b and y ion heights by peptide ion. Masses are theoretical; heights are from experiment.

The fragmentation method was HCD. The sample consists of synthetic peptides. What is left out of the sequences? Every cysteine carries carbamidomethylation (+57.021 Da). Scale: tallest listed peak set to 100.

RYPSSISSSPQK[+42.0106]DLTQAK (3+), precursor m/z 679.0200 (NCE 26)
147.113	4	y1
218.150	5	y2
320.172	1	b2
346.208	2	y3
352.690	5	b6++
396.206	14	b7++
423.240	2	y7++
447.256	8	y4
535.796	100	y9++
560.340	4	y5
579.312	13	y10++
591.289	11	b5
666.344	1	y12++
675.367	15	y6
680.846	6	b12++
704.373	21	b6
738.360	4	b13++
791.405	13	b7
845.473	15	y7
858.444	2	y16++
878.437	12	b8
965.469	47	b9
973.531	7	y8
1070.584	44	y9
1157.616	5	y10
1190.580	2	b11
1244.648	1	y11
1331.680	2	y12

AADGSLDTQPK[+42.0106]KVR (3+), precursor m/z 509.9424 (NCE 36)
143.081	28	b2
175.119	10	y1
258.108	5	b3
274.187	7	y2
335.224	11	y5++
402.282	8	y3
449.777	9	y7++
507.291	13	y8++
563.833	12	y9++
572.388	5	y4
607.349	7	y10++
635.859	16	y11++
669.441	100	y5
693.373	17	y12++
728.891	4	y13++
797.499	17	y6
898.547	27	y7
1013.574	33	y8
1126.658	6	y9

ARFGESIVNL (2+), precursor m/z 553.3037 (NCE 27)
132.102	10	y1
246.145	42	y2
345.213	8	y3
381.201	8	b7++
430.735	5	b8++
487.756	3	b9++
561.278	8	b5
648.310	26	b6
731.393	2	y7
761.394	99	b7
860.462	100	b8
974.505	24	b9

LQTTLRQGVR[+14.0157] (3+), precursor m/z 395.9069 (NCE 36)
189.135	70	y1
242.150	10	b2
288.203	2	y2
315.196	7	y5++
345.224	17	y3
371.738	14	y6++
422.262	20	y7++
472.785	100	y8++
473.283	59	y4
536.815	57	y9++
629.384	1	y5

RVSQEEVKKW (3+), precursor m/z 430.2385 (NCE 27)
205.097	32	y1
231.147	3	y3++
236.137	5	b4++
256.177	35	b2
280.681	68	y4++
300.659	15	b5++
333.192	54	y2
343.209	51	b3
345.203	23	y5++
365.180	6	b6++
409.724	11	y6++
461.287	46	y3
471.267	100	b4
517.269	3	y8++
542.809	42	b9++
560.355	37	y4
566.803	2	y9++
600.310	60	b5
689.398	26	y5
729.353	37	b6
818.441	12	y6
828.421	18	b7
956.516	12	b8

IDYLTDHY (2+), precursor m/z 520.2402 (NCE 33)
182.081	9	y1
229.118	66	b2
319.140	100	y2
392.182	22	b3
406.185	2	y6++
434.167	32	y3
535.215	85	y4
648.299	59	y5
811.362	86	y6
926.389	86	y7

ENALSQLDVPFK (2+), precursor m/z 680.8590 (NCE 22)
147.113	5	y1
244.093	15	b2
294.181	4	y2
315.130	37	b3
391.234	100	y3
428.214	15	b4
467.256	2	y8++
490.302	16	y4
515.246	4	b5
523.798	4	y9++
559.316	4	y10++
605.329	20	y5
616.338	2	y11++
643.305	3	b6
718.413	21	y6
756.389	3	b7
846.472	17	y7
871.416	5	b8
933.504	65	y8
970.484	11	b9
1046.588	16	y9
1117.625	11	y10

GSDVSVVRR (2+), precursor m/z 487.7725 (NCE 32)
175.119	60	y1
260.088	21	b3
308.698	6	y5++
358.232	100	y6++
359.156	4	b4
415.746	8	y7++
430.288	6	y3
459.262	6	y8++
529.357	5	y4
616.389	20	y5
800.426	13	b8

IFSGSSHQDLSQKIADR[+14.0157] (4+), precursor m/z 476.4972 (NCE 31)
189.135	28	y1
244.645	1	y4++
261.160	16	b2
304.162	6	y2
308.692	10	y5++
372.722	2	y6++
375.199	52	y3
416.238	14	y7++
442.237	13	y11+++
471.248	10	y12+++
472.780	27	y8++
488.283	86	y4
500.258	9	y13+++
519.266	32	y14+++
530.293	10	y9++
548.276	100	y15+++
594.323	14	y10++
597.299	35	y16+++
616.378	39	y5
662.852	25	y11++
706.368	17	y12++
744.436	9	y6
749.884	14	y13++
778.395	39	y14++
821.911	31	y15++
831.468	13	y7
944.552	4	y8
959.422	2	b9
1059.579	7	y9
1187.638	4	y10

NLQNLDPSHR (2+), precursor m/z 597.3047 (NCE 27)
175.119	7	y1
228.134	23	b2
312.178	3	y2
356.193	22	b3
399.210	3	y3
470.236	10	b4
483.741	30	y8++
496.263	100	y4
540.283	14	y9++
583.320	10	b5
611.290	32	y5
698.347	10	b6
724.374	20	y6
838.417	55	y7
966.475	43	y8
1019.490	2	b9

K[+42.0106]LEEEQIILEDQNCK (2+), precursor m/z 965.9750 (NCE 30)
147.113	4	y1
284.197	61	b2
307.143	17	y2
413.239	51	b3
421.186	23	y3
542.282	20	b4
549.245	26	y4
664.272	53	y5
671.325	16	b5
793.315	61	y6
799.383	26	b6
906.399	100	y7
912.467	28	b7
1019.483	94	y8
1025.551	12	b8
1132.567	43	y9
1138.635	2	b9
1260.625	25	y10
1389.668	22	y11
1518.710	17	y12
1647.753	26	y13
1760.837	3	y14

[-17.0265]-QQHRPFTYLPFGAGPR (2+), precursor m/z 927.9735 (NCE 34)
175.119	9	y1
240.098	1	b2
272.172	5	y2
329.193	6	y3
377.157	19	b3
400.230	3	y4
457.252	7	y5
521.249	8	b8++
533.258	39	b4
577.791	10	b9++
604.320	2	y6
626.317	2	b10++
699.851	1	b11++
701.373	27	y7
728.362	3	b12++
739.899	7	y13++
763.881	1	b13++
777.379	2	b6
792.391	1	b14++
808.428	8	y14++
814.457	10	y8
878.427	4	b7
977.520	12	y9
1041.490	9	b8
1078.568	11	y10
1154.574	26	b9
1225.636	6	y11
1322.689	100	y12
1398.695	4	b11
1455.717	6	b12
1526.754	6	b13
1583.775	7	b14